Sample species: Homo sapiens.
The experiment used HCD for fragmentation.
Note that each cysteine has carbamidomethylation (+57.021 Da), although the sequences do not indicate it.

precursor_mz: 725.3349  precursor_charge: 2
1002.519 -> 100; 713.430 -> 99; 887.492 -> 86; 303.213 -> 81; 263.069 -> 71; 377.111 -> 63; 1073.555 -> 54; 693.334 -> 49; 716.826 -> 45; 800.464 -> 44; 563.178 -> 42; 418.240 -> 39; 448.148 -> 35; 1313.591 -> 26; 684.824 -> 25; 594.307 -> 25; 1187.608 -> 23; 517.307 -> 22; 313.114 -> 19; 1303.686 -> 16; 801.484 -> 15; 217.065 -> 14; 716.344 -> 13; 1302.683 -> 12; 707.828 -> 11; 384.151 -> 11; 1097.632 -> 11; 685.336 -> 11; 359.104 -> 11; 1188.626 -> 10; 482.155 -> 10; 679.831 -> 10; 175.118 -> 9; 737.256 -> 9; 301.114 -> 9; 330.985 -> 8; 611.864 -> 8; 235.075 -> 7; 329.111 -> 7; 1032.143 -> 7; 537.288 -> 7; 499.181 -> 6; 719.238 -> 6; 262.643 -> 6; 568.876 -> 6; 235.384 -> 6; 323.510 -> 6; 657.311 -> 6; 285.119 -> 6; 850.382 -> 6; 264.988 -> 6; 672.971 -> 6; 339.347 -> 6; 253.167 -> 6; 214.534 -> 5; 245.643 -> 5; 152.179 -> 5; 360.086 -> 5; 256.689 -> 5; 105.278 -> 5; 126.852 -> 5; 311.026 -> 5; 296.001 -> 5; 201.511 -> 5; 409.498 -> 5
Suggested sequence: M(ox)DNADSSPVVDKR - 0.99
PTMs: oxidation on M1 | Precursor mass error: -0.9 ppm | Cleavages seen: 10 of 12 | Source protein: Kinectin (KTN1, Q86UP2) | Protein's organism: Homo sapiens | Measured neutral mass: 1448.655 Da | Stretches of unproven order: M1-D2, P8-V9
Marked peaks: y1 (175.118), a2 (235.075), b2 (263.069), int(DNA) (301.114), y2 (303.213), b3-CH4SO (313.114), b3-H2O (359.104), b3-NH3 (360.086), b3 (377.111), b4-CH4SO (384.151), y3 (418.240), b4 (448.148), b5-CH4SO (499.181), y4 (517.307), b5 (563.178), y11^2+ (594.307), precursor-CH4SO^2+ (693.334), y6 (713.430), precursor-NH3^2+ (716.826), y7 (800.464), y8 (887.492), y9 (1002.519), y10 (1073.555), y11 (1187.608)